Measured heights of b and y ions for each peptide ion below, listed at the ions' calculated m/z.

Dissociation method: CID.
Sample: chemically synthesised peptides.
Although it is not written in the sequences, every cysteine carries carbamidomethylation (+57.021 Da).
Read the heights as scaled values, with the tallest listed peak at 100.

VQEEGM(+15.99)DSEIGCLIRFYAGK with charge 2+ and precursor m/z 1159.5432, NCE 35
585.303 1 (y5)
741.404 7 (y6)
805.303 4 (b7)
854.488 2 (y7)
916.937 5 (y16²⁺)
967.572 3 (y8)
981.458 4 (y17²⁺)
1045.980 4 (y18²⁺)
1057.980 2 (b18²⁺)
1127.603 100 (y9)
1134.462 2 (b10)
1184.625 8 (y10)
1297.708 4 (y11)
1426.751 1 (y12)
1513.783 12 (y13)
1628.810 1 (y14)

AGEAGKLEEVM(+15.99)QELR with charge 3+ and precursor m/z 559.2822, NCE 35
175.119 4 (y1)
257.635 2 (b6²⁺)
258.108 10 (b3)
273.156 2 (y4²⁺)
288.203 10 (y2)
314.177 2 (b7²⁺)
329.146 14 (b4)
346.673 19 (y5²⁺)
378.698 2 (b8²⁺)
386.167 2 (b5)
396.208 22 (y6²⁺)
417.246 10 (y3)
443.219 9 (b9²⁺)
460.729 7 (y7²⁺)
492.753 23 (b10²⁺)
514.262 5 (b6)
525.250 5 (y8²⁺)
545.304 32 (y4)
566.271 3 (b11²⁺)
581.792 5 (y9²⁺)
627.346 4 (b7)
630.300 8 (b12²⁺)
645.840 7 (y10²⁺)
674.350 97 (y11²⁺)
692.340 44 (y5)
694.822 11 (b13²⁺)
709.869 100 (y12²⁺)
751.364 13 (b14²⁺)
756.389 10 (b8)
774.390 34 (y13²⁺)
791.408 6 (y6)
802.901 25 (y14²⁺)
885.431 21 (b9)
920.451 3 (y7)
984.500 9 (b10)
1131.535 1 (b11)

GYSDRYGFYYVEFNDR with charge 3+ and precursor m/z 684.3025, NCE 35
290.146 2 (y2)
308.124 2 (b3)
340.654 3 (y5²⁺)
390.188 8 (y6²⁺)
400.172 1 (b7²⁺)
404.189 19 (y3)
423.151 2 (b4)
471.719 16 (y7²⁺)
473.706 3 (b8²⁺)
551.257 71 (y4)
553.251 15 (y8²⁺)
555.238 25 (b9²⁺)
579.252 6 (b5)
626.785 5 (y9²⁺)
636.770 100 (b10²⁺)
655.296 5 (y10²⁺)
680.300 5 (y5)
736.828 14 (y11²⁺)
742.315 12 (b6)
750.825 82 (b12²⁺)
779.368 50 (y6)
814.878 2 (y12²⁺)
824.359 21 (b13²⁺)
872.392 4 (y13²⁺)
881.381 5 (b14²⁺)
915.908 17 (y14²⁺)
938.894 10 (b15²⁺)
942.432 20 (y7)
946.405 9 (b8)
1105.495 2 (y8)
1109.469 17 (b9)
1272.532 13 (b10)
1371.600 3 (b11)

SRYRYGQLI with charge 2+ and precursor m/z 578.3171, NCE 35
244.140 20 (b2)
245.186 30 (y2)
282.156 20 (b4²⁺)
392.198 60 (b6²⁺)
456.228 60 (b7²⁺)
456.751 20 (y7²⁺)
512.770 70 (b8²⁺)
534.801 20 (y8²⁺)
563.305 100 (b4)
749.430 20 (y6)
783.390 10 (b6)
912.494 90 (y7)

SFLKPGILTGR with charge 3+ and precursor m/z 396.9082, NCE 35
223.640 3 (y4²⁺)
232.140 2 (y2)
235.108 14 (b2)
333.188 9 (y3)
348.192 2 (b3)
357.219 1 (y7²⁺)
372.226 2 (b7²⁺)
421.266 3 (y8²⁺)
428.768 3 (b8²⁺)
446.272 4 (y4)
477.808 100 (y9²⁺)
551.343 2 (y10²⁺)
713.430 4 (y7)
743.445 3 (b7)

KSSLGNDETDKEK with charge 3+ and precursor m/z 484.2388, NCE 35
147.113 2 (y1)
202.629 4 (y3²⁺)
216.134 1 (b2)
276.155 2 (y2)
303.166 1 (b3)
310.666 5 (y5²⁺)
351.674 4 (b7²⁺)
375.187 8 (y6²⁺)
404.250 5 (y3)
416.250 8 (b4)
432.701 4 (y7²⁺)
466.720 25 (b9²⁺)
473.272 46 (b5)
489.722 1 (y8²⁺)
518.233 8 (y9²⁺)
519.277 5 (y4)
524.233 2 (b10²⁺)
574.775 5 (y10²⁺)
587.315 6 (b6)
588.281 8 (b11²⁺)
618.291 19 (y11²⁺)
620.325 12 (y5)
652.802 18 (b12²⁺)
661.807 100 (y12²⁺)
702.342 11 (b7)
749.368 2 (y6)
831.384 1 (b8)
1047.459 2 (b10)

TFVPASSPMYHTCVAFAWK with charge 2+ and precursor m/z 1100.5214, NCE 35
404.229 1 (y3)
551.298 2 (y4)
603.314 1 (b6)
622.335 4 (y5)
690.346 2 (b7)
721.403 2 (y6)
755.852 2 (y12²⁺)
787.398 1 (b8)
799.368 3 (y13²⁺)
825.376 2 (b15²⁺)
842.884 5 (y14²⁺)
878.403 1 (y15²⁺)
881.434 3 (y7)
918.439 11 (b9)
926.929 100 (y16²⁺)
934.429 1 (b17²⁺)
976.463 13 (y17²⁺)
982.482 5 (y8)
1027.469 5 (b18²⁺)
1081.502 2 (b10)
1119.540 6 (y9)
1218.561 2 (b11)
1282.604 4 (y10)
1319.609 2 (b12)
1413.644 1 (y11)
1479.640 1 (b13)
1510.697 15 (y12)
1578.708 1 (b14)
1597.729 5 (y13)
1684.761 2 (y14)
1755.798 1 (y15)
1796.813 2 (b16)
1852.851 4 (y16)
1867.851 2 (b17)

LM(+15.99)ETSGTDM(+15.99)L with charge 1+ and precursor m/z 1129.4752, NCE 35
390.169 2 (b3)
394.164 2 (y3)
491.217 8 (b4)
552.233 19 (y5)
578.249 12 (b5)
635.271 8 (b6)
639.265 94 (y6)
736.318 19 (b7)
740.313 61 (y7)
851.345 100 (b8)
869.356 54 (y8)
998.381 53 (b9)
1016.391 19 (y9)

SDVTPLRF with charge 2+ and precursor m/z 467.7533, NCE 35
166.086 10 (y1)
203.066 11 (b2)
266.666 6 (y4²⁺)
302.135 31 (b3)
317.190 16 (y5²⁺)
322.187 5 (y2)
366.724 16 (y6²⁺)
385.214 32 (b7²⁺)
403.182 59 (b4)
424.237 4 (y7²⁺)
435.271 4 (y3)
532.324 100 (y4)
613.319 2 (b6)
633.372 64 (y5)
732.440 24 (y6)
769.420 13 (b7)